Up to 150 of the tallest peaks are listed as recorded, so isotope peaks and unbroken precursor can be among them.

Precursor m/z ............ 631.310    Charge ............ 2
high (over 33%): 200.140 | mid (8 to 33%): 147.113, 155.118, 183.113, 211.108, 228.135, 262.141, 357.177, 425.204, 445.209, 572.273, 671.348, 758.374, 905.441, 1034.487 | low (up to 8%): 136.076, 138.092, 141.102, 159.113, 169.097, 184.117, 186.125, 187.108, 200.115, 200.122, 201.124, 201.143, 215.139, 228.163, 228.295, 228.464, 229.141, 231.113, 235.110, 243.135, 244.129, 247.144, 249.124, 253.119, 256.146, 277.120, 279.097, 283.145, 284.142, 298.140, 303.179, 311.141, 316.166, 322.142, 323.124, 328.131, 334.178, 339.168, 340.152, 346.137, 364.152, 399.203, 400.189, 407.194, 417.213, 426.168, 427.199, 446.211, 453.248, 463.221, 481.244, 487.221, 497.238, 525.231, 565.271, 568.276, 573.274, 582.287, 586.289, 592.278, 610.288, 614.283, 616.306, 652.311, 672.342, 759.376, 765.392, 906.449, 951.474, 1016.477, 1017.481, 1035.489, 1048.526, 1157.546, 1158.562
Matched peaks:
  147.113 y1 +K
  262.141 y2 +D
  425.204 y3 +Y
  572.273 y4 +F
  671.348 y5 +V
  758.374 y6 +S
  905.441 y7 +F
  1034.487 y8 +E
  228.135 b2 +NL
  357.177 b3 +E
  244.129 y2-H2O
  407.194 y3-H2O
  1016.477 y8-H2O
  211.108 b2-NH3
  339.168 b3-H2O
  340.152 b3-NH3
  487.221 b4-NH3
  672.342 b6-H2O
  200.140 a2
  159.113 int(SV-CO)
  169.097 int(SV-H2O)
  187.108 int(SV)
  215.139 int(LE-CO)
  235.110 int(FS)
  243.135 int(LE)
  247.144 int(VF)
  249.124 int(EF-CO)
  277.120 int(EF)
  279.097 int(YD)
  283.145 int(FY-CO)
  311.141 int(FY)
  316.166 int(FSV-H2O)
  334.178 int(FSV)
  364.152 int(EFS)
  426.168 int(FYD)
  463.221 int(EFSV)
  481.244 int(FSVF)
  497.238 int(SVFY)
  136.076 immonium Y
  201.143 a2 isotope
  573.274 y4 isotope
  759.376 y6 isotope
  906.449 y7 isotope
  1017.481 y8-H2O isotope
  1035.489 y8 isotope
Candidates:
1) NLEFSVFYDK [very high, 99%]
Formula: C60H84N12O18 | Share of listed intensity explained: 76% | Order taken from the database: N1-L2
Looks chimeric with: NVPWIFSDQR, charge 2, m/z 631.32; its peaks: y2 303.179, y5 652.311, y6 765.392, y7 951.474, y8 1048.526

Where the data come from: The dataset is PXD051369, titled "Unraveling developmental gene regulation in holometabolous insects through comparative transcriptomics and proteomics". The sample originates from Bombyx mori. Digestion enzyme: trypsin. The fragmentation method was HCD, and the measurements were made on Orbitrap Exploris 480.